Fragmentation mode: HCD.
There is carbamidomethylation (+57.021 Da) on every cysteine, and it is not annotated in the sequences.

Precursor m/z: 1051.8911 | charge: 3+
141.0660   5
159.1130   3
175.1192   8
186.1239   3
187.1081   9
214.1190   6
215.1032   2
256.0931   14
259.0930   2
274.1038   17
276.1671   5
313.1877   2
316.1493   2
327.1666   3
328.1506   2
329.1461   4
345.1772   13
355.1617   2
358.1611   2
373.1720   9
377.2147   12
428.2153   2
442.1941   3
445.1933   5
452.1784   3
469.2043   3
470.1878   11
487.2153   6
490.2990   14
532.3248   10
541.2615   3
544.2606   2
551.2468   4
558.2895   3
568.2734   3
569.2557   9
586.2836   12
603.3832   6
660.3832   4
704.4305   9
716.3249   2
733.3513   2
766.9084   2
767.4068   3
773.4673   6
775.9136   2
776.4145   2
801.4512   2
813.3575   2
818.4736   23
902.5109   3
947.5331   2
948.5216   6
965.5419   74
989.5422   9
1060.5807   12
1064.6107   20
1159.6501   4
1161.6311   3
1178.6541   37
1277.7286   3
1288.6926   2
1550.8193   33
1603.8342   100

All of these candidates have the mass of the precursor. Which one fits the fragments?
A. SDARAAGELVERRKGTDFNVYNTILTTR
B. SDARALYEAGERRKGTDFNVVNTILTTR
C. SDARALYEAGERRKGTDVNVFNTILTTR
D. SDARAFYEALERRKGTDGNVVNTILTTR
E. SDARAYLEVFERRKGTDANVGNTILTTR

The answer is SDARALYEAGERRKGTDVNVFNTILTTR, option C.

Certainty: high
Annotation:
175.12: y1
186.12: KG internal
187.11: DV-CO internal
214.12: VN internal
215.10: DV internal
256.09: b3-H2O
274.10: b3
276.17: y2
313.19: VNV internal
316.15: TDV internal
329.15: DVN internal
373.17: GTDV internal
377.21: y3
428.22: DVNV internal
490.30: y4
603.38: y5
704.43: y6
766.91: y14-H2O++
767.41: y14-NH3++
775.91: y14++
776.41: y14++ isotope
801.45: y7-NH3
818.47: y7
947.53: y8-H2O
948.52: y8-NH3
965.54: y8
1060.58: y18++
1064.61: y9
1161.63: y10-NH3
1178.65: y10
1277.73: y11
1550.82: y14
1603.83: b14